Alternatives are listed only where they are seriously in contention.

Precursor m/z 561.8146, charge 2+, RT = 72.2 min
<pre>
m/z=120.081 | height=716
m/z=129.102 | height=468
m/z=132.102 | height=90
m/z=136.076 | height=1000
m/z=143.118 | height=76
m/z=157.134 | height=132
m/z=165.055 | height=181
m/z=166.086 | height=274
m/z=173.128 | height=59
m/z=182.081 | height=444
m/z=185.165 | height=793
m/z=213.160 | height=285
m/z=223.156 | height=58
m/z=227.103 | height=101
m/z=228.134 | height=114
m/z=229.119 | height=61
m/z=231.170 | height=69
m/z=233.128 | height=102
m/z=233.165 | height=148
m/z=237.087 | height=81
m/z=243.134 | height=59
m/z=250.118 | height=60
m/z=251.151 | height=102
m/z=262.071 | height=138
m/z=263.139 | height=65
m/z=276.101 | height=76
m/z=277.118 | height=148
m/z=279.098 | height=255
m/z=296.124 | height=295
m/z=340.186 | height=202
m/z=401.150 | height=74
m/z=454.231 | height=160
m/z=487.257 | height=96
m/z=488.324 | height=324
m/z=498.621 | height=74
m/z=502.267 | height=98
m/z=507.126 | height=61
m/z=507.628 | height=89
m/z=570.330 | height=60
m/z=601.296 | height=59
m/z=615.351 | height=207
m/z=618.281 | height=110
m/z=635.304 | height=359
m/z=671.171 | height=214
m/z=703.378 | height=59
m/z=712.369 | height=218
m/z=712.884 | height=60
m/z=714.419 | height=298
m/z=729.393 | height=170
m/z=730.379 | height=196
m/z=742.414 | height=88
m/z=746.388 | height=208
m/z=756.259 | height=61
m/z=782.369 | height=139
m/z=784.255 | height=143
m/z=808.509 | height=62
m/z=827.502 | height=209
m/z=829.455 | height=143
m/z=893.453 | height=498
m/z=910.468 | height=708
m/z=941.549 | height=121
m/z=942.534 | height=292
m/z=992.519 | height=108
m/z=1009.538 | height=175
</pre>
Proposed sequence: LVKFPELNY (0.99)
Mods: none
Elemental formula: C55H83N11O14
Monoisotopic mass: 1121.6121 Da
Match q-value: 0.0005
Source protein: Signal transducer and activator of transcription 3 (STAT3, P40763)
Taxon: Homo sapiens
Observed mass: 1121.615 Da
Order not shown by the fragments: P5-E6
Peak assignments:
182.081  y1
296.124  y2
635.304  y5
782.369  y6
910.468  y7
1009.538  y8
213.160  b2
488.324  b4
714.419  b6
827.502  b7
941.549  b8
279.098  y2-17
618.281  y5-17
992.519  y8-17
185.165  a2
227.103  internal-PE
228.134  internal-LN
243.134  internal-EL
340.186  internal-PEL
454.231  internal-PELN
487.257  internal-FPEL
502.267  internal-KFPE
120.081  F immonium
136.076  Y immonium

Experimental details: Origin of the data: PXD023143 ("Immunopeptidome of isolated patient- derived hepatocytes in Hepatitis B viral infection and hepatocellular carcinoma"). Sample organism: Homo sapiens. Sample conditions: extract: HLA-I bound peptides (immunoprecipitation). These are peptides measured without any protease digest. MS instrument: Orbitrap Fusion Lumos | fragmentation: HCD.